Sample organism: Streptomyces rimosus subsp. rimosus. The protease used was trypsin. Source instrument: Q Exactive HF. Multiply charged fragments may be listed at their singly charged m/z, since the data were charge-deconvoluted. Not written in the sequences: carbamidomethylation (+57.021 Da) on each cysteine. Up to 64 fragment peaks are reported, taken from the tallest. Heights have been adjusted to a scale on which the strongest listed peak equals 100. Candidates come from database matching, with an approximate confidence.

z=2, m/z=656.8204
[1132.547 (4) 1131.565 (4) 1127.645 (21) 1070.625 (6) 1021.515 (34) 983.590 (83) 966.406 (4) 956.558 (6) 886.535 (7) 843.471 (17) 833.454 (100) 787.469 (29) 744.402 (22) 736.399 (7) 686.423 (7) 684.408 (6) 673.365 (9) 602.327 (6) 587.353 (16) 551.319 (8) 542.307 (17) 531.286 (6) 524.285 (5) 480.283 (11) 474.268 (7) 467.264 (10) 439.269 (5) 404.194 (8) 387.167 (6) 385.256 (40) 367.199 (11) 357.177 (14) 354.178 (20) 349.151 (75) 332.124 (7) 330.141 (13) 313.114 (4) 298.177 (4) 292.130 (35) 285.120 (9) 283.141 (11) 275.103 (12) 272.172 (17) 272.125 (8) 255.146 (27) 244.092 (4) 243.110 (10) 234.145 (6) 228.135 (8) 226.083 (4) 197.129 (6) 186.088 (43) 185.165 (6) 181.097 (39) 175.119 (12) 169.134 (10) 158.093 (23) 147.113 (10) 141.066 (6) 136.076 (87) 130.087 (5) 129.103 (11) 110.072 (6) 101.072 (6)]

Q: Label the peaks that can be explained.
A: 147.113 -> y1, 367.199 -> y3, 480.283 -> y4, 551.319 -> y5, 736.399 -> y7, 833.454 -> y8, 1021.515 -> y10, 292.130 -> b2, 349.151 -> b3, 129.103 -> y1-H2O, 130.087 -> y1-NH3, 1132.547 -> y11-NH3, 275.103 -> b2-NH3, 332.124 -> b3-NH3, 283.141 -> int PGQ, 354.178 -> int PGQA, 467.264 -> int PGQAI, 524.285 -> int PGQAIG, 101.072 -> Imm-Q, 136.076 -> Imm-Y

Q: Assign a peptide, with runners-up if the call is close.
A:
1. YQGMPGQAIGYK: 0.99

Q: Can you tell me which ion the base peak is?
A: Assignment for m/z 833.454: y8, i.e. the last 8 residues (PGQAIGYK), charge 1+.